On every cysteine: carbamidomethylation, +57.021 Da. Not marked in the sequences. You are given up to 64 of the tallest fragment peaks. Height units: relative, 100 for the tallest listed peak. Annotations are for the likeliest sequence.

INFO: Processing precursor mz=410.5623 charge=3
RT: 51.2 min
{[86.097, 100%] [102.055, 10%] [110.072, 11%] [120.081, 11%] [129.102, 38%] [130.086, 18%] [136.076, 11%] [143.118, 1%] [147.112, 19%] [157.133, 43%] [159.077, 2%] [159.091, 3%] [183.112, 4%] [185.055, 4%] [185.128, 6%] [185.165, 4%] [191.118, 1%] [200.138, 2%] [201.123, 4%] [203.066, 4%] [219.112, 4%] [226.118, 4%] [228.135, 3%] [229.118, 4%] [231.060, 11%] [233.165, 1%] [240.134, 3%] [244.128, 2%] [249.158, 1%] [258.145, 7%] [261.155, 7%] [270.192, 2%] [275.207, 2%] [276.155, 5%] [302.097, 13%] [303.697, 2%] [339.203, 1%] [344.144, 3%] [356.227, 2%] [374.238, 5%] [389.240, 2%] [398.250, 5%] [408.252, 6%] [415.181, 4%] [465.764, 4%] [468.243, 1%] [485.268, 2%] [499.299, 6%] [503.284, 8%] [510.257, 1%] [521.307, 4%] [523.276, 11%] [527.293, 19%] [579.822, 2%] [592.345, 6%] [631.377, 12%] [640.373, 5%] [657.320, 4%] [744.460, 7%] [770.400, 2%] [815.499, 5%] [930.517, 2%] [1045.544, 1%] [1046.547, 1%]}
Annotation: 147.11 (y1), 276.16 (y2), 389.24 (y3), 503.28 (y4), 631.38 (y5), 744.46 (y6), 815.50 (y7), 408.25 (y7++), 930.52 (y8), 465.76 (y8++), 1045.54 (y9), 523.28 (y9++), 579.82 (y10++), 185.13 (b2), 415.18 (b4), 129.10 (y1-H2O), 130.09 (y1-NH3), 258.15 (y2-H2O), 485.27 (y4-H2O), 157.13 (a2), 200.14 (NI-CO internal), 201.12 (LD-CO internal), 203.07 (DD-CO internal), 228.14 (NI internal), 229.12 (LD internal), 231.06 (DD internal), 302.10 (DDA internal), 344.14 (LDD internal), 356.23 (LKN internal), 86.10 (imm L/I), 102.06 (imm E), 1046.55 (y9 iso1)
Peptide candidates:
1. ALDDALKNIEK (99%)
Mods: none
Precursor error: -1.0 ppm
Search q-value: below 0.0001
Protein: Protein RecA (recA, P27624)
Protein positions: 22-32
Neutral mass: 1228.665 Da
Order not fixed by the main ion series: none
Probably mixed in: RIQELAFLNK, charge 3, m/z 411.24; its peaks: 261.16 (y2), 270.19 (b2), 374.24 (y3), 398.25 (b3), 521.31 (y4), 527.29 (b4), 592.35 (y5), 640.37 (b5)

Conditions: Organism: Streptococcus mutans serotype C. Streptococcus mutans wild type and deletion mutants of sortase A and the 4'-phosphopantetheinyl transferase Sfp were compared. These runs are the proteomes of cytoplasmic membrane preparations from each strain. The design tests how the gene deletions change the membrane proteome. The sample: material: cytoplasmic membrane; medium: Terleckyj defined medium; genotype: srtA deletion. Protease for the digest: trypsin. Instrument: Q Exactive HF.